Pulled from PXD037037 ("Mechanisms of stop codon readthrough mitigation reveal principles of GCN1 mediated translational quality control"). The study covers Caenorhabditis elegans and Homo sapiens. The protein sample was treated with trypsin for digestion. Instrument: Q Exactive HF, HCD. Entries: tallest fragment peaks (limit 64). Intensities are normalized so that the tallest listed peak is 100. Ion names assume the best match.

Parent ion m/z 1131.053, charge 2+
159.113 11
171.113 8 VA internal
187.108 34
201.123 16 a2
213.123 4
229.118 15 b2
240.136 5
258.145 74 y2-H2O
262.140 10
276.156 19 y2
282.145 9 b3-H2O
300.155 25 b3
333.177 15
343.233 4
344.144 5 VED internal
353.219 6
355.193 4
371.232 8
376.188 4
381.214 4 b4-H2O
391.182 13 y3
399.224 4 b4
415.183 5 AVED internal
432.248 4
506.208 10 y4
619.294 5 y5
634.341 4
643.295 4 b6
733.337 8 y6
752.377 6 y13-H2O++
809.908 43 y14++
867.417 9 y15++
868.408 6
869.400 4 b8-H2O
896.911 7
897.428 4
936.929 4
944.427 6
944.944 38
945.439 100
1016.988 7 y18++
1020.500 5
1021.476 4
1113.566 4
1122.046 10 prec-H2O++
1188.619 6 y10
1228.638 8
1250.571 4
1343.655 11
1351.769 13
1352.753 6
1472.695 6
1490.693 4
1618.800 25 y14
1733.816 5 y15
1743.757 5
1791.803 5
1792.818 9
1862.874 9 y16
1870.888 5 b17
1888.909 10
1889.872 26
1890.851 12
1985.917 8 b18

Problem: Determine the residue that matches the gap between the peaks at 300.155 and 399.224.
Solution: The gap equals 99.069 and corresponds to valine (V), which has a residue mass of 99.068.

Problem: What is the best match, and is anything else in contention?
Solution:
#1 EVAVEDPFADRVTVNLDDEK [0.99]

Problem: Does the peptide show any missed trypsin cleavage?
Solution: The missed-cleavage count is 1, with no cut after R11.

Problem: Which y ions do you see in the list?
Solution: y2, y3, y4, y5, y6, y10, y14, y15, y16 and y18.

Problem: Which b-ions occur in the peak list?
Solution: b2, b3, b4, b6, b17 and b18.